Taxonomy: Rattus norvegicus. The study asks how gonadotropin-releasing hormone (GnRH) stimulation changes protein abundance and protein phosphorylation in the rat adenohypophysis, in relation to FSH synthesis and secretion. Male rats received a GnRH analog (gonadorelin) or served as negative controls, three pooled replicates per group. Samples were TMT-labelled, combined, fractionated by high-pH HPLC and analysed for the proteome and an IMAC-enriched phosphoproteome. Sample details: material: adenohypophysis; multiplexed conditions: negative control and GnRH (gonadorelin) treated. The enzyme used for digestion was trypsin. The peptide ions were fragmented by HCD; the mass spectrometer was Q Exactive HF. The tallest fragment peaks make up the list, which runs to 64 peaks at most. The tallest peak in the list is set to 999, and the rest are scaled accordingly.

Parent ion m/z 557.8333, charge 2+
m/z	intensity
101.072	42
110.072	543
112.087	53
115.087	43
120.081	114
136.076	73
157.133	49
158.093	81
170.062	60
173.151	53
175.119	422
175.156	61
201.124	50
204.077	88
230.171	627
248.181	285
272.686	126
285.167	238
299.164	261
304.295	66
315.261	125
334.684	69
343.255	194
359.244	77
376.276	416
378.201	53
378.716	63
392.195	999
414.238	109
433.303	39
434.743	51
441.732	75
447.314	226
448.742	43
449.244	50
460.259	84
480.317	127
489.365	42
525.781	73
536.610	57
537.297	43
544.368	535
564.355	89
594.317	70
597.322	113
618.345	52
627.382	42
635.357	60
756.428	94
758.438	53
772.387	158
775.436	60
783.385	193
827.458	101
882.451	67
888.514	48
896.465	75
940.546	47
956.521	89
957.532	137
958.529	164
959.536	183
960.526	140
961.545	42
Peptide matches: {"(tmt)-LHFEALR": "90%"}
PTMs: a TMT 6/10/11-plex tag on the N-terminus; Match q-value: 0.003; Measured neutral mass: 1113.652 Da; Order not fixed by the main ion series: none
Ion assignments: y1 = 175.119; y3 = 359.244; y5 = 635.357; b1 = 343.255; b2 = 480.317; b3 = 627.382; b4 = 756.428; b4^2 = 378.716; b5 = 827.458; b5^2 = 414.238; b6 = 940.546; y1-NH3 = 158.093; y6-NH3^2 = 378.201; a1 = 315.261; H immonium = 110.072; R-NH3 immonium = 112.087; F immonium = 120.081; whole tag = 230.171